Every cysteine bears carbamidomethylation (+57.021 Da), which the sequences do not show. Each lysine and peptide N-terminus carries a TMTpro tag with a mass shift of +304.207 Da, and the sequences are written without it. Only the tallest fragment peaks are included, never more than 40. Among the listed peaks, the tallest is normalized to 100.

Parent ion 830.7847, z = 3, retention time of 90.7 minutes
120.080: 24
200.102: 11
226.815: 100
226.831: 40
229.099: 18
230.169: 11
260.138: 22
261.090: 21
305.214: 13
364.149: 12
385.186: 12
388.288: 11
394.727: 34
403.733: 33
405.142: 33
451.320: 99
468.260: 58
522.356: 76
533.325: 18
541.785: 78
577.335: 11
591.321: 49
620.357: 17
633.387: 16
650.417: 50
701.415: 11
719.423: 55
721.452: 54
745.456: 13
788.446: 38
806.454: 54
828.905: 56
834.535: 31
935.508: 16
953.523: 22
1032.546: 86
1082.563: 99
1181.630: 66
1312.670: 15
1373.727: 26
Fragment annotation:
m/z 451.320: y1 +K
m/z 522.356: y2 +A
m/z 650.417: y3 +Q
m/z 721.452: y4 +A
m/z 834.535: y5 +L
m/z 533.325: b2 +ID
m/z 620.357: b3 +S
m/z 719.423: b4 +V
m/z 806.454: b5 +S
m/z 953.523: b6 +F
m/z 1082.563: b7 +E
m/z 1181.630: b8 +V
m/z 633.387: y3-NH3
m/z 701.415: b4-H2O
m/z 788.446: b5-H2O
m/z 935.508: b6-H2O
m/z 200.102: internal QA
m/z 364.149: internal SFE
m/z 405.142: internal M[Oxidation]EQ
m/z 120.080: F immonium
m/z 305.214: intact tag
First choice: IDSVSFEVM[Oxidation]EQALAQAK
P(correct): 0.99
Formula: C97[13C]14H182N22[15N]4O35S; Precursor mass error: -0.4 ppm; Protein: Polyribonucleotide nucleotidyltransferase (pnp, Q6MMS2); Residues: 514-530; Observed mass: 2489.332 Da; Residues the ladder does not order: I1-D2, M9-A12

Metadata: Species: Bdellovibrio bacteriovorus HD100. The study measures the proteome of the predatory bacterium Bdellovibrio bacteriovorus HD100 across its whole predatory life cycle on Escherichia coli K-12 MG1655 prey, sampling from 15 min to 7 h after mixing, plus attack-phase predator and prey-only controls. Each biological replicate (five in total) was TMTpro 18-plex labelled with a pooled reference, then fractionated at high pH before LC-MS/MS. The sample was digested using trypsin. Data were collected on Orbitrap Fusion Lumos.